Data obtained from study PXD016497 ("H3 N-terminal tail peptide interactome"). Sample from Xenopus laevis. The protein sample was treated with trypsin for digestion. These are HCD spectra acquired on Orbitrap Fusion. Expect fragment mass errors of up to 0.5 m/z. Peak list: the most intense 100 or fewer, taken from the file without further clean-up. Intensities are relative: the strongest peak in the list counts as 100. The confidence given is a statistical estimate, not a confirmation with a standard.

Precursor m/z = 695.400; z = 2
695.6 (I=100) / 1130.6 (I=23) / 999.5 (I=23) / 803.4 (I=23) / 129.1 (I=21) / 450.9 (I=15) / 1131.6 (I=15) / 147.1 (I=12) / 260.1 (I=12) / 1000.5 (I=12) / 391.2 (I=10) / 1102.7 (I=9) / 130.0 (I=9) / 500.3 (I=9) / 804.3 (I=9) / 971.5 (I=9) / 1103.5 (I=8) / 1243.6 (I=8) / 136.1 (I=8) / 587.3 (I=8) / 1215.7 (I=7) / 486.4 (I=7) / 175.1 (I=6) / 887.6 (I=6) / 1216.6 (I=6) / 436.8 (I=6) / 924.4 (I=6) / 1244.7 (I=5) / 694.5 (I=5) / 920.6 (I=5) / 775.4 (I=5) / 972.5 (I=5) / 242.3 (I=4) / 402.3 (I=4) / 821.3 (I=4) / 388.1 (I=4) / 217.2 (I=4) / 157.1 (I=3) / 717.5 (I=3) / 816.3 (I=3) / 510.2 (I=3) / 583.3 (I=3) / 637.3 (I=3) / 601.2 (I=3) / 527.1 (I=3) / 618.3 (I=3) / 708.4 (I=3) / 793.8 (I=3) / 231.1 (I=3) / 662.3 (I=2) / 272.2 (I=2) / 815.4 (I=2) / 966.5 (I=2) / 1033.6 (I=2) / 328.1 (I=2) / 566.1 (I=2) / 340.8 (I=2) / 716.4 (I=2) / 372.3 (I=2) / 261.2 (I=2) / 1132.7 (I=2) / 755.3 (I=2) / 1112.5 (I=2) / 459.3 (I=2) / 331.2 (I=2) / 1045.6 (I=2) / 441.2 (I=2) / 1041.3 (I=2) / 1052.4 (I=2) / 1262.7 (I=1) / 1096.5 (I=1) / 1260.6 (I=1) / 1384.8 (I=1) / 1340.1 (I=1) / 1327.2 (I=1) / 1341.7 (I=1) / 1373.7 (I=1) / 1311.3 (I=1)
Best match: IAREIGYPVMIK, 0.99
Modifications: none | Calculated mass: 1388.7850 Da | Matched intensity: 45% | Backbone bonds with an ion: 6 of 11 | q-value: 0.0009 | Protein's organism: Xenopus laevis | Precursor neutral mass: 1388.785 Da | Residues the ladder does not order: I1-I5, G6-Y7
Peaks accounted for: 129.1: y1-H2O; 136.1: Y immonium; 147.1: y1; 157.1: a2; 260.1: y2; 391.2: y3; 402.3: b7++; 450.9: b8++; 500.3: b9++; 583.3: b5; 587.3: y5; 775.4: a7; 803.4: b7; 804.3: b7 isotope; 999.5: b9; 1000.5: b9 isotope; 1112.5: b10-H2O; 1130.6: b10; 1131.6: b10 isotope; 1243.6: b11; 1244.7: b11 isotope